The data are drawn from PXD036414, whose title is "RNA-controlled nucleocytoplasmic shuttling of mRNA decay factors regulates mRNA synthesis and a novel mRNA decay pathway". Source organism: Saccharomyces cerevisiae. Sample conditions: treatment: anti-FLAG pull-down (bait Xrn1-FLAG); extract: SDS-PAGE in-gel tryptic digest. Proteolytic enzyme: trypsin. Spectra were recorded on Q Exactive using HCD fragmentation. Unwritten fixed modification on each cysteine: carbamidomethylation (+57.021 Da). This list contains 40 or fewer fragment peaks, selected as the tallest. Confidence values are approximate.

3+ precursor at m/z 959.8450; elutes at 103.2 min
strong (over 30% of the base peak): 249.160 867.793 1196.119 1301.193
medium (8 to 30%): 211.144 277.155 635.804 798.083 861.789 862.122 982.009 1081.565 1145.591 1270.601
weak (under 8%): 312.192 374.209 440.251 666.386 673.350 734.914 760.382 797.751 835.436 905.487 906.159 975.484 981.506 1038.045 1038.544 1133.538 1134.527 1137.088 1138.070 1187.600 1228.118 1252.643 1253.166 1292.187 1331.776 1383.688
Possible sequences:
1) YLPITQSLNITHLIHSATNSPSINDK (prob. 99%)
Modified residues: none | Theoretical neutral mass: 2876.5032 Da | Error: +3.5 ppm | Intensity explained: 81% | Bond coverage: 14 of 25 | Neutral mass: 2876.513 Da | Residues whose order the peaks leave open: N9-L13, S16-A17, T18-N19, P21-K26
Peak labels: y6+ (673.350) | y7+ (760.382) | y9+ (975.484) | y11+ (1133.538) | y12+ (1270.601) | y12++ (635.804) | y13+ (1383.688) | y18++ (981.506) | y19++ (1038.045) | y20++ (1081.565) | y21++ (1145.591) | y22++ (1196.119) | y23++ (1252.643) | y23+++ (835.436) | y24++ (1301.193) | y24+++ (867.793) | y25+++ (905.487) | b2+ (277.155) | b3+ (374.209) | y21-NH3++ (1137.088) | y22-NH3++ (1187.600) | y24-H2O++ (1292.187) | a2+ (249.160) | int LP (211.144) | int PIT (312.192) | int PITQ (440.251) | y18++ M+1 (982.009) | y19++ M+1 (1038.544)